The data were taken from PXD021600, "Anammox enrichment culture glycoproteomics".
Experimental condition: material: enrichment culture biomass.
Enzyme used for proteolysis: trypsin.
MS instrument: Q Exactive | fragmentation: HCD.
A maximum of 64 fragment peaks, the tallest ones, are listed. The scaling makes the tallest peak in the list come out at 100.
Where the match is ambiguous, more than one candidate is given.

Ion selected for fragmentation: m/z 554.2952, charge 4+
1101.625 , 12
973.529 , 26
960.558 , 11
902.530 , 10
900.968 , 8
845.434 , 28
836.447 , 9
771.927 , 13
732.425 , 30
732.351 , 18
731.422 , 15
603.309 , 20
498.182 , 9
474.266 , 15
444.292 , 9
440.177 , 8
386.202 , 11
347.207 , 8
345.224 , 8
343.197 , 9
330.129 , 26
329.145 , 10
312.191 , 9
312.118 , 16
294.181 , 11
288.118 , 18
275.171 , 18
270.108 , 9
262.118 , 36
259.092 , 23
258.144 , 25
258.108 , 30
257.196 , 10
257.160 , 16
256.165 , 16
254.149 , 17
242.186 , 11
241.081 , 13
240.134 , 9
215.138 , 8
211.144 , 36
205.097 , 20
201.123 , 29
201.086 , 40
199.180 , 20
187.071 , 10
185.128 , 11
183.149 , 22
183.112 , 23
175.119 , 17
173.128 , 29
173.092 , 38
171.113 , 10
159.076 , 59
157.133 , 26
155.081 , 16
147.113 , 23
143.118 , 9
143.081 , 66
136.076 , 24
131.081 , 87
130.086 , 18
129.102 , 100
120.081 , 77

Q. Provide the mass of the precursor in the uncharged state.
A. Evaluating 4 × (m/z − 1.00728) gives 2213.152 Da.

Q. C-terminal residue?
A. Lysine [K].

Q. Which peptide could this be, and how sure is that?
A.
- AALSAEEAADALKKLEEAQQK, 99%

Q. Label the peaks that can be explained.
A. 129.10 y1-18, 130.09 y1-17, 143.08 b2, 147.11 y1, 256.17 b3, 257.16 y2-18, 258.11 internal AAD, 258.14 y2-17, 270.11 internal SAE-18, 275.17 y2, 288.12 internal SAE, 312.12 internal AEE-18, 329.15 internal EAQ, 330.13 internal AEE, 343.20 b4, 386.20 y3-17, 474.27 y4, 603.31 y5, 732.35 y6, 771.93 y14^2, 836.45 y15^2, 845.43 y7, 900.97 y16^2, 973.53 y8, 1101.63 y9
Likely interfering peptide: FGGLGMVVGIR [z=2] - 175.12 y1, 205.10 b2, 262.12 b3, 345.22 y3, 444.29 y4, 731.42 y7